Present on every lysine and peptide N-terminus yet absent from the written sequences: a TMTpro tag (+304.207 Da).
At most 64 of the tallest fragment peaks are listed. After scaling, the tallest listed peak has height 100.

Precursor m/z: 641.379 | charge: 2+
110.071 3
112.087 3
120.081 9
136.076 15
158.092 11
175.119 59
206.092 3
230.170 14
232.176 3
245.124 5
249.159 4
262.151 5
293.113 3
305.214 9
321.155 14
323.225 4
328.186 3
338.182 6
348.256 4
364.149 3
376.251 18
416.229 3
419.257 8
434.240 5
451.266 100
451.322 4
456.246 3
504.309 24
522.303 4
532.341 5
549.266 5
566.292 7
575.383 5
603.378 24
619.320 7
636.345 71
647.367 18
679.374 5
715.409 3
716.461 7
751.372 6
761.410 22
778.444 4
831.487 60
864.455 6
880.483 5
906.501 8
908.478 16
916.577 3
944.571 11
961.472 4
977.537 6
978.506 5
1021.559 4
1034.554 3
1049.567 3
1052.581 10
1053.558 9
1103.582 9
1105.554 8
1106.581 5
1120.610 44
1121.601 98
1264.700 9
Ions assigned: y1 +R (175.119) | y2 +Y (338.182) | y3 +L (451.266) | y4 +D (566.292) | y5 +L (679.374) | y6 +V (778.444) | y7 +Q (906.501) | b1 +A (376.251) | b2 +Q (504.309) | b3 +V (603.378) | b4 +L (716.461) | b5 +D (831.487) | b6 +L (944.571) | y1-NH3 (158.092) | y2-NH3 (321.155) | y3-NH3 (434.240) | y4-NH3 (549.266) | y6-NH3 (761.410) | a1 (348.256) | a3 (575.383) | a6 (916.577) | internal-VLD (328.186) | internal-QVLD (456.246) | immonium R-NH3 (112.087) | immonium Y (136.076) | intact tag (305.214)
Suggested sequence: AQVLDLYR
How sure: very high
Not ruled out: none in contention
Modified residues: only the fixed ones; Calculated monoisotopic mass: 1280.7413 Da; Explained intensity: 50%; Bonds covered: 7 of 7; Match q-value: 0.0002; Protein: LYR motif-containing protein 4 (Lyrm4, Q8K215); Position in protein: 7-14; Taxon: Mus musculus; Neutral mass: 1280.743 Da

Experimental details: The specimen is from Mus musculus. The sample: strain: C57BL/6J; genotype: wild type; mixed in run: ages 6, 15, 24 and 30 months. The proteins had been digested by trypsin. The mass spectrometer was Orbitrap Fusion Lumos.